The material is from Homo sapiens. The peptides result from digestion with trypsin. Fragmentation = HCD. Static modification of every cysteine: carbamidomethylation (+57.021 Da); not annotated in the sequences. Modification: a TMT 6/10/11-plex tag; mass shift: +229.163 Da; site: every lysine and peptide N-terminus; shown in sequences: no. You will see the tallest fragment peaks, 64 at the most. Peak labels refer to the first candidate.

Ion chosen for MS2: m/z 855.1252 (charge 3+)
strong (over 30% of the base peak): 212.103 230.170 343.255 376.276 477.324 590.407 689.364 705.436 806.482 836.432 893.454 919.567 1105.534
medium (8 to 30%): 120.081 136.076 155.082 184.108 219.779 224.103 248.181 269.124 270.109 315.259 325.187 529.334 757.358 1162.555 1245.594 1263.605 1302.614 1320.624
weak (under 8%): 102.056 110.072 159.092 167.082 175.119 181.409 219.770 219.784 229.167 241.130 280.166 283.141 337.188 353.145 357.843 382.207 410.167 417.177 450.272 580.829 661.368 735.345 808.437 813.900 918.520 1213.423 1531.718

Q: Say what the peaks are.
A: [(376.276, "y1 +K"), (477.324, "y2 +T"), (590.407, "y3 +I"), (705.436, "y4 +D"), (806.482, "y5 +T"), (919.567, "y6 +L"), (343.255, "b1 +I"), (529.334, "b2 +W"), (689.364, "b3 +C"), (836.432, "b4 +F"), (893.454, "b5 +G"), (1105.534, "b7 +PD"), (1162.555, "b8 +G"), (1263.605, "b9 +T"), (1320.624, "b10 +G"), (1531.718, "b12 +PN"), (1245.594, "b9-H2O"), (1302.614, "b10-H2O"), (315.259, "a1"), (661.368, "a3"), (808.437, "a4"), (155.082, "internal GP"), (184.108, "internal PN-CO"), (212.103, "internal PN"), (269.124, "internal GPN"), (270.109, "internal GPD"), (325.187, "internal PNI"), (382.207, "internal GPNI"), (417.177, "internal FGPD"), (120.081, "immonium F"), (159.092, "immonium W"), (230.170, "whole tag")]

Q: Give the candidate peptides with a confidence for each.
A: IWCFGPDGTGPNILTDITK
Assignment confidence: 0.99